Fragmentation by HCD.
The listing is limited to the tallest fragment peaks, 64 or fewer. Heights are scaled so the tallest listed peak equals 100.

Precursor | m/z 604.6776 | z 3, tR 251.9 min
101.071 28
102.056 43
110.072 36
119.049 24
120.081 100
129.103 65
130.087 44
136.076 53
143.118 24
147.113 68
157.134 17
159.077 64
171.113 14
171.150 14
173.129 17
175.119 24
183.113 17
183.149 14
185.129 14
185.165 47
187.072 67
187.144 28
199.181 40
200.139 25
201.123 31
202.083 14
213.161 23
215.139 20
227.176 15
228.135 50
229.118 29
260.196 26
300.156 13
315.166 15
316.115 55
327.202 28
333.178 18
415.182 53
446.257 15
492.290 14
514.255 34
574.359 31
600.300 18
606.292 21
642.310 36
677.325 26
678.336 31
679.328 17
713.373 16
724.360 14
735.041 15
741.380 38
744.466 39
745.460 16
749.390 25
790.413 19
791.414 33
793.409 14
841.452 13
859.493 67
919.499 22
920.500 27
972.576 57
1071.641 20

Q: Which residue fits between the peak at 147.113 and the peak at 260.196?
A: They sit 113.083 apart, and that matches leucine or isoleucine (L/I) (residue mass 113.084).

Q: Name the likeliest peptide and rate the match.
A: DAQ[Deamidated]VVQVVLDGLSNILK (prob. 0.99)

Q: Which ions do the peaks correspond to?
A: 101.07 imm. Q | 129.10 y1-H2O | 130.09 y1-NH3 | 147.11 y1 | 159.08 a2 | 187.07 b2 | 187.14 y3^2 | 260.20 y2 | 300.16 int(AQ[Deamidated]V) | 315.17 int(LSN) | 316.12 b3 | 327.20 int(VVQ) | 415.18 b4 | 514.26 b5 | 574.36 y5 | 642.31 b6 | 724.36 b7-NH3 | 741.38 b7 | 744.47 y7 | 859.49 y8 | 972.58 y9 | 1071.64 y10